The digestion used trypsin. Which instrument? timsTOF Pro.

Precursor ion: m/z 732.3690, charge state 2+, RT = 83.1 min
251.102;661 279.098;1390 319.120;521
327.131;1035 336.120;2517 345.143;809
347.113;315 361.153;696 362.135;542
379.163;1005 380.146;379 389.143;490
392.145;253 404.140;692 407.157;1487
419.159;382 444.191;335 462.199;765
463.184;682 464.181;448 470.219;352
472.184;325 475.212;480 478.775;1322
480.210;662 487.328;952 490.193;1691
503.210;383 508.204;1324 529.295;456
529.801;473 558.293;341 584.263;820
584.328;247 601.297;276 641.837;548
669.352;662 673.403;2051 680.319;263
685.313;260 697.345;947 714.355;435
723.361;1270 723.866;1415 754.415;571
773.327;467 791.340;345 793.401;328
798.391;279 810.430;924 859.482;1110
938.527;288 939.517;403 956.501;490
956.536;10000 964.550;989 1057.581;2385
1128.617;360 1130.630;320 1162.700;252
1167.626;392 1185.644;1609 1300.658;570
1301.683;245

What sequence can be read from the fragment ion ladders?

The uncharged mass of the precursor at m/z 732.3690 (2+) is 1462.723 Da.

Here is the y series, read from the C-terminus and starting from water plus a proton (19.018):
y? 487.328: +468.310 = an unassigned stretch
y? 673.403: +186.075 = W
y? 859.482: +186.079 = W
y? 956.536: +97.054 = P
y? 1057.581: +101.045 = T
y? 1128.617: +71.036 = A
y? 1185.644: +57.027 = G
y? 1300.658: +115.014 = D
From the final y ion to the full peptide (MH+): 163.07 = Y

The b series is read from the N-terminus and starts from a proton (1.007):
b2 279.098: +278.091 = a gap that fits D + Y, or F + M, or M + M(+15.99) (order open)
b3 336.120: +57.022 = G
b4 407.157: +71.037 = A
b5 508.204: +101.047 = T
b7 791.340: +283.136 = a gap that fits P + W (order open)

The steps fix YDGATPWW<gap 468.310>, where a mass stands for residues that they leave open.

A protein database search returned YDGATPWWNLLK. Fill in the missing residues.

The gap of 468.310 is NLLK, calculated 468.306.
Calculated mass 1462.725 Da; observed 1462.723 Da.

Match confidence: confident
Peak identities: 487.328 y4, 673.403 y5, 859.482 y6, 956.536 y7, 478.775 y7^2, 1057.581 y8, 529.295 y8^2, 1128.617 y9, 1185.644 y10, 1300.658 y11, 279.098 b2, 336.120 b3, 407.157 b4, 508.204 b5, 791.340 b7, 939.517 y7-NH3, 1167.626 y10-H2O, 641.837 y11-H2O^2, 389.143 b4-H2O, 490.193 b5-H2O, 773.327 b7-H2O, 251.102 a2, 379.163 a4, 480.210 a5, 723.361 prec-H2O^2, 345.143 int(DGAT), 470.219 int(PWW), 584.263 int(PWWN), 697.345 int(PWWNL), 810.430 int(PWWNLL), 529.801 y8^2 isotope, 723.866 prec-H2O^2 isotope